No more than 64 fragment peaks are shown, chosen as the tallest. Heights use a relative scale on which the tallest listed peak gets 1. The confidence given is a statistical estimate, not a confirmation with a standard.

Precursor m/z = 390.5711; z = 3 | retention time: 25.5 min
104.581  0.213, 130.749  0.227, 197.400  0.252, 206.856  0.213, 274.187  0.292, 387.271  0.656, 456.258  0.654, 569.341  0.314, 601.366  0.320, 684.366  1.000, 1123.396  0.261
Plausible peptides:
1. RLEGLDVLVR	almost certain, 99%
Modified residues: none | Formula: C51H92N16O15 | Calculated mass: 1168.6928 Da | Matched intensity: 74% | Bond coverage: 5 of 9 | Protein match: phosphoenolpyruvate--glycerone phosphotransferase (CPZ25_007840, A0A4P9C8Z4) | Protein positions: 29-38
Labelled peaks:
m/z 274.19: y2
m/z 387.27: y3
m/z 601.37: y5
m/z 456.26: b4
m/z 569.34: b5
m/z 684.37: b6

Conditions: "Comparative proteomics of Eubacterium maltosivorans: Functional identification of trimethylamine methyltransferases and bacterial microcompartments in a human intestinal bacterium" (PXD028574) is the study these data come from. The sample originates from Eubacterium maltosivorans. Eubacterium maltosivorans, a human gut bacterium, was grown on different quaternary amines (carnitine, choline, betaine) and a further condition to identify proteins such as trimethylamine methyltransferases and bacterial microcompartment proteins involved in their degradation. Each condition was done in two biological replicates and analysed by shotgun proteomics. Experimental condition: material: cells; medium: basal medium with 2.5 g/L peptone and 2.5 g/L yeast extract; treatment: carnitine; dose: 20 mM; time: late exponential phase. enzyme=trypsin. Which instrument and fragmentation? Orbitrap Exploris 480 and HCD.